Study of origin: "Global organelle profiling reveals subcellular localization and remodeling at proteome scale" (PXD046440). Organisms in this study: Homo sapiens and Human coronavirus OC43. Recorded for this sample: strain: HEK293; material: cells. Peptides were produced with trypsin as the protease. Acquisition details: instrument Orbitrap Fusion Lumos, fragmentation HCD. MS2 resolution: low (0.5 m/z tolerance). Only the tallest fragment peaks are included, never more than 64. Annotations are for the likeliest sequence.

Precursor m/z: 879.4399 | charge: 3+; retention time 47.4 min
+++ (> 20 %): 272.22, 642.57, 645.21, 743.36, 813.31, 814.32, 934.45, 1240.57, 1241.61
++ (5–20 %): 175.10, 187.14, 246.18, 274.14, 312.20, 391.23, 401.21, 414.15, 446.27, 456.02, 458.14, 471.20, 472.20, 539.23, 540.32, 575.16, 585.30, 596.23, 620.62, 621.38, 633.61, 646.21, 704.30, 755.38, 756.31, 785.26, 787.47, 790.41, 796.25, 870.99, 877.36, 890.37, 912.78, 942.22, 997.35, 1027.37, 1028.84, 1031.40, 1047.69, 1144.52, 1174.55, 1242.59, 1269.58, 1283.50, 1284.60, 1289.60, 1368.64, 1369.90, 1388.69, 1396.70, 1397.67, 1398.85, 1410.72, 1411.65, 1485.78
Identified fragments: 175.10: y1, 272.22: y2, 401.21: y3, 471.20: y8^2+, 472.20: y4, 585.30: y5, 642.57: b12^2+, 645.21: b5, 646.21: b5 M+1, 755.38: y7, 756.31: y7 M+1, 813.31: b7, 814.32: b7 M+1, 997.35: b9, 1174.55: b22-NH3^2+ or b22-H2O^2+, 1240.57: y11, 1283.50: b12, 1284.60: b12 M+1, 1396.70: b13, 1410.72: y13
Top hit: [Carbamidomethyl]-RESNTPAPSTQGLPDSWGIIAEPR
Reliability: fair, 65%
Next best: RE[Carbamidomethyl]SNTPAPSTQGLPDSWGIIAEPR [speculative, 5%]
Neutral mass: 2635.298 Da